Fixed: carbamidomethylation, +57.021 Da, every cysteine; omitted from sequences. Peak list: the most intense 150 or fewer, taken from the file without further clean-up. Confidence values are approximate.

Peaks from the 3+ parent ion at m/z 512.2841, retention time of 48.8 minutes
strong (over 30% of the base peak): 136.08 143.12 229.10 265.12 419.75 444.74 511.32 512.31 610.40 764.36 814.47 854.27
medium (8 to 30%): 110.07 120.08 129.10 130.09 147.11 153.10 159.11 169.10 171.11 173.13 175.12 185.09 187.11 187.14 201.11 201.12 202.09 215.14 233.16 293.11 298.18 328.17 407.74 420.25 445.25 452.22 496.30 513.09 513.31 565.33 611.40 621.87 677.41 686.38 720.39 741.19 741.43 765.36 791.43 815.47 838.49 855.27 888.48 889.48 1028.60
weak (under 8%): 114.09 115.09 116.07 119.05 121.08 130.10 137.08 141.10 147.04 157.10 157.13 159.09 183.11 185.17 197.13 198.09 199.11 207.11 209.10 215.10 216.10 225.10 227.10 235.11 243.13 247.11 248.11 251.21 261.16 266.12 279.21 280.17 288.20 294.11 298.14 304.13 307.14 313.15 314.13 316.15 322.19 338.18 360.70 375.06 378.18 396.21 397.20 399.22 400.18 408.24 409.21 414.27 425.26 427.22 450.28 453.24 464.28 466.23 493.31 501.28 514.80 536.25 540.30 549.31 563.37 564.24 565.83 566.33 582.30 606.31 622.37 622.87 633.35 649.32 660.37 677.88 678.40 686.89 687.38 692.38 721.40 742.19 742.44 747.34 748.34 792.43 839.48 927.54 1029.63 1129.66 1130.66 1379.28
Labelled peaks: y1 +K 147.11, y3 +FR 450.28, y4 +L 563.37, y5 +N 677.41, y6 +H 814.47, y6^2+ 407.74, y7 +I 927.54, y7^2+ 464.28, y8 +T 1028.60, y8^2+ 514.80, y9 +T 1129.66, y9^2+ 565.33, y10^2+ +I 621.87, y11^2+ +E 686.38, b2 +YE 293.11, y1-H2O 129.10, y1-NH3 130.09, y5-NH3 660.37, y6-NH3^2+ 399.22, y11-NH3^2+ 677.88, a2 265.12, imm. H 110.07, imm. F 120.08, imm. Y 136.08, imm. F isotope 121.08, imm. Y isotope 137.08, a2 isotope 266.12, b2 isotope 294.11, y6^2+ isotope 408.24, y9^2+ isotope 565.83, y9^2+ 2nd isotope 566.33, y10^2+ isotope 622.37, y10^2+ 2nd isotope 622.87, y6 isotope 815.47, y9 isotope 1130.66
Proposed sequence: YEITTIHNLFRK - almost certain
Modifications: none; Chemical formula: C71H111N19O19; Monoisotopic mass: 1533.8304 Da; Explained intensity: 30%; Bond coverage: 10 of 11; Measured neutral mass: 1533.830 Da; Stretches of unproven order: F10-R11
Probably co-isolated: SVPMVPPGIK, 2+, precursor 512.80. Ions: b2 187.11, y4 414.27, y5 511.32, y6 610.40, y7 741.43, y8 838.49

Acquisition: The sample is from Homo sapiens. Experimental condition: material: depleted plasma; treatment: adalimumab; clinical group: axial spondyloarthritis, non-responder. The protease used was trypsin. Acquisition was done on Q Exactive HF.